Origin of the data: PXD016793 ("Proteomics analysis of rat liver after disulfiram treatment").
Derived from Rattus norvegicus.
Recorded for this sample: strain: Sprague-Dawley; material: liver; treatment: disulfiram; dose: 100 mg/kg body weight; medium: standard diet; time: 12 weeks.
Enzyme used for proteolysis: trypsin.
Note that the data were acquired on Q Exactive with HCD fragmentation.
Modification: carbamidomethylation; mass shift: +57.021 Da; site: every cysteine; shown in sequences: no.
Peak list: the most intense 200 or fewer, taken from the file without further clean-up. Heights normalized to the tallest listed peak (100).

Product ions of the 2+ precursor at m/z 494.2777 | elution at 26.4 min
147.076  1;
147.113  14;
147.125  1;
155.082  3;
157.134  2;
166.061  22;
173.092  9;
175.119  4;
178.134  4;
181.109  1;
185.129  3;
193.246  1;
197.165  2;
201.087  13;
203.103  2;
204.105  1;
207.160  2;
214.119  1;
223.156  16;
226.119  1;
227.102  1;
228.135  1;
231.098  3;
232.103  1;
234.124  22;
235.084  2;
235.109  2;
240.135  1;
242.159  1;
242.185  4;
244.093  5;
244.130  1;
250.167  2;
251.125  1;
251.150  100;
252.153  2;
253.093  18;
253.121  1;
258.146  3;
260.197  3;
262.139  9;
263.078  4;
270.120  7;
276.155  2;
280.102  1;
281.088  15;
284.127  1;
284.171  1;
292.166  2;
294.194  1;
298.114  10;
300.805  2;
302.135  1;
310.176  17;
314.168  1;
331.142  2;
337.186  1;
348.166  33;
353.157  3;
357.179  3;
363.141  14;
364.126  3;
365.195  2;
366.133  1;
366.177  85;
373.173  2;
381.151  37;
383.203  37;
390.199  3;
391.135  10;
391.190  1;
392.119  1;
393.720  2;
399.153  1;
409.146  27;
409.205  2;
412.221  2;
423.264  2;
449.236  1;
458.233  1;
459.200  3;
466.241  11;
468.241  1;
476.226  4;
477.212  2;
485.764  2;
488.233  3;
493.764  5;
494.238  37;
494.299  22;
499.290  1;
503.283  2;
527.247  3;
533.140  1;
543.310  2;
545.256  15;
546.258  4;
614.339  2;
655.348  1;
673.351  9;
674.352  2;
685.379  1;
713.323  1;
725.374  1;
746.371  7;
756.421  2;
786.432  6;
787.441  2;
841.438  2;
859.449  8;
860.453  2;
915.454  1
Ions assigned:
- y1, 147.113
- b2, 242.185
- y2-H2O, 258.146
- y2, 276.155
- y3-NH3, 373.173
- y3, 390.199
- b7-H2O²⁺, 412.221
- b4-NH3, 468.241
- precursor-NH3²⁺, 485.764
- y4, 503.283
- y6, 746.371
- b7, 841.438
- y7, 859.449
- y7 isotope, 860.453
Ranked matches: {"KLNEINEK": "75%"}
Observed mass: 986.541 Da